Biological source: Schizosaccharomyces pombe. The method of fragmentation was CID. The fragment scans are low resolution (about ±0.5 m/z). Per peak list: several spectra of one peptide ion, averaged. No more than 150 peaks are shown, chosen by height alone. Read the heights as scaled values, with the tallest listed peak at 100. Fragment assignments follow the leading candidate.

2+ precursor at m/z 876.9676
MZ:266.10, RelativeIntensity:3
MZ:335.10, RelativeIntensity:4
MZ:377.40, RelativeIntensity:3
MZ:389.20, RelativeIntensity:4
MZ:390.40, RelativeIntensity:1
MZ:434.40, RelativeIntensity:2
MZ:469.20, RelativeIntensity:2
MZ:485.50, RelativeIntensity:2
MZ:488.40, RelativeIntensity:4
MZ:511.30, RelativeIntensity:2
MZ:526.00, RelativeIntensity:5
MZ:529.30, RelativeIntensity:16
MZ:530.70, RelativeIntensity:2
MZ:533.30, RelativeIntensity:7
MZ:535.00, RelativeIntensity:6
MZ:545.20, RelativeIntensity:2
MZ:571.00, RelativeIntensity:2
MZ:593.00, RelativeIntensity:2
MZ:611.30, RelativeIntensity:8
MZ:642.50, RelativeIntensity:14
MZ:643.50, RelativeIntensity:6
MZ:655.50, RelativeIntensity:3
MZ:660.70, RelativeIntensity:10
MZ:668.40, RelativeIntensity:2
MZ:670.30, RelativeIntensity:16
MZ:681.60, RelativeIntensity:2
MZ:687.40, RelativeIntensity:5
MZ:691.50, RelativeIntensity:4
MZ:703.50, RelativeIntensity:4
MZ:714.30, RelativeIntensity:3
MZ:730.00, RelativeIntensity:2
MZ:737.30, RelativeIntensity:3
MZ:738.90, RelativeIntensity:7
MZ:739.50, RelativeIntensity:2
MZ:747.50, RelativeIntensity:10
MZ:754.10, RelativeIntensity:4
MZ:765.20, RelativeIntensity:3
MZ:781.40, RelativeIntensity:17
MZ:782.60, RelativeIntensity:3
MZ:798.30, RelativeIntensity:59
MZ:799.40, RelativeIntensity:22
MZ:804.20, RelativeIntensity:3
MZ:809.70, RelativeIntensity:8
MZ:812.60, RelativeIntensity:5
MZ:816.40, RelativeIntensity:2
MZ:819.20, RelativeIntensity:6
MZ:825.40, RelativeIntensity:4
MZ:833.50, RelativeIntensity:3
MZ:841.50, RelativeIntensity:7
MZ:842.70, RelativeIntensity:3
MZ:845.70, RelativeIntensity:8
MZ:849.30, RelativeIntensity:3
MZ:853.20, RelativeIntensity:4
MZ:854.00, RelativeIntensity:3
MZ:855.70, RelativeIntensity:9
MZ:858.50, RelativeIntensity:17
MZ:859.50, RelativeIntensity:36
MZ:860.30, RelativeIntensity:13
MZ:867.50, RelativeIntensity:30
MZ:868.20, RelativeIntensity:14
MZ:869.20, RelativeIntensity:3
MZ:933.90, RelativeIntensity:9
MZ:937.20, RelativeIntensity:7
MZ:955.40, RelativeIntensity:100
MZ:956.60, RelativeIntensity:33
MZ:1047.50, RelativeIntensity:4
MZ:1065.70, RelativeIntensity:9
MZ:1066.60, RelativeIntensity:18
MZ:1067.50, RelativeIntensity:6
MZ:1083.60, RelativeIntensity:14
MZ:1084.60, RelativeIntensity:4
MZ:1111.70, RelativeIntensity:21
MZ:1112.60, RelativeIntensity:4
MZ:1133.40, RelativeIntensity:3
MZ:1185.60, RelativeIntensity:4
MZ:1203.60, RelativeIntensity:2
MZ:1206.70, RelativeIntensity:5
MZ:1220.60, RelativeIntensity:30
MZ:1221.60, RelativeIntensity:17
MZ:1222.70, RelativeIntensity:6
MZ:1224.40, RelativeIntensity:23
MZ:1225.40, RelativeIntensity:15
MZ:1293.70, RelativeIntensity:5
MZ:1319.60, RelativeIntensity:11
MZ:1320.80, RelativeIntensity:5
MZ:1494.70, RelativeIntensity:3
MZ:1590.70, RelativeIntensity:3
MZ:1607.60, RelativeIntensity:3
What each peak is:
- y5, 529.30
- y6, 642.50
- y8, 858.50
- y9, 955.40
- y10, 1083.60
- y11, 1220.60
- y12, 1319.60
- y12++, 660.70
- b3, 335.10
- b5, 533.30
- b6, 670.30
- b7, 798.30
- b10, 1111.70
- b11, 1224.40
- b14++, 747.50
- y5-H2O, 511.30
- y8-NH3, 841.50
- y10-H2O, 1065.70
- y10-NH3, 1066.60
- y11-NH3, 1203.60
- b7-NH3, 781.40
- b11-H2O, 1206.70
- a12, 1293.70
- precursor-H2O++, 867.50
- y6 13C, 643.50
- b7-NH3 13C, 782.60
- b7 13C, 799.40
- y9 13C, 956.60
- y10-NH3 13C, 1067.50
- y10 13C, 1084.60
- b10 13C, 1112.60
- y11 13C, 1221.60
- b11 13C, 1225.40
Best candidate: GNYVVHQPSEIPTAIK, probability 99%
Mods: none; Elemental formula: C79H125N21O24; Calculated mass: 1751.9206 Da; Share of listed intensity explained: 67%; Protein: Phosphoribosylaminoimidazole carboxylase (ade6, P15567); Protein positions: 154-169; Protein's organism: Schizosaccharomyces pombe; Order taken from the database: G1-Y3, S9-E10, P12-A14, I15-K16